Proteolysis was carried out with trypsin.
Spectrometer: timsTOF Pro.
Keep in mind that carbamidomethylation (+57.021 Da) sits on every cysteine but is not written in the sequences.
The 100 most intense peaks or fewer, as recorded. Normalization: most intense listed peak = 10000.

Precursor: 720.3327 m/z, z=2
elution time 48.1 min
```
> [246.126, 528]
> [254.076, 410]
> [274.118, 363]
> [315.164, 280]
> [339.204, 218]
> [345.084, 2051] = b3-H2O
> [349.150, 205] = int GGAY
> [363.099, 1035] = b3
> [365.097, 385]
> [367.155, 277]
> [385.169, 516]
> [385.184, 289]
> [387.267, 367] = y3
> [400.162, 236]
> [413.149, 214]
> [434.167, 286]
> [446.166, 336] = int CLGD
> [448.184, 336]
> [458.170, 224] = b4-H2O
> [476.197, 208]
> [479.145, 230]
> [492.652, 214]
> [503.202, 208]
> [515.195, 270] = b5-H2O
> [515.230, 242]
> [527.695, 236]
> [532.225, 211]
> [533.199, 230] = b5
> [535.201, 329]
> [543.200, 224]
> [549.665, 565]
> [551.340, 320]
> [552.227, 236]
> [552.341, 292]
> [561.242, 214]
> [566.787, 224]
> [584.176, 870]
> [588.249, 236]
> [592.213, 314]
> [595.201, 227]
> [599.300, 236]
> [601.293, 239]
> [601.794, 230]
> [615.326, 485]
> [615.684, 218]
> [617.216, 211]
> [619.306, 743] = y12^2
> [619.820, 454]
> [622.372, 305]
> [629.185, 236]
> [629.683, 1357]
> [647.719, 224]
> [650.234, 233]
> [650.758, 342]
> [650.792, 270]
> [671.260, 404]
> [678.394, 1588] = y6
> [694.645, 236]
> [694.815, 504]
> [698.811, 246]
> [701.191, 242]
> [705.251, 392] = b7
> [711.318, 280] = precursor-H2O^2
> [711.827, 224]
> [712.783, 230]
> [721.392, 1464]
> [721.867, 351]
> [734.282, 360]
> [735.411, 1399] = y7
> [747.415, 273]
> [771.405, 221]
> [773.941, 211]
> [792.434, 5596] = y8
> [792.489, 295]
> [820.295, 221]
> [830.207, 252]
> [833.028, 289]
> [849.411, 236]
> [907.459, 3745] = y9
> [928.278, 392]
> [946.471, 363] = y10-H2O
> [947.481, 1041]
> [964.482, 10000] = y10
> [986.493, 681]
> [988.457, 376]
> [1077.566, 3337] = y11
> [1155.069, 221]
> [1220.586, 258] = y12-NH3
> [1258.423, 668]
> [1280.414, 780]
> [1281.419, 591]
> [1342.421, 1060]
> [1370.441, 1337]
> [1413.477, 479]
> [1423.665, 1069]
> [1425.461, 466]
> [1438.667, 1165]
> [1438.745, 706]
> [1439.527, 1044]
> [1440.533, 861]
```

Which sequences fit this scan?
DSCLGDGGGAYVLR (high, 99%)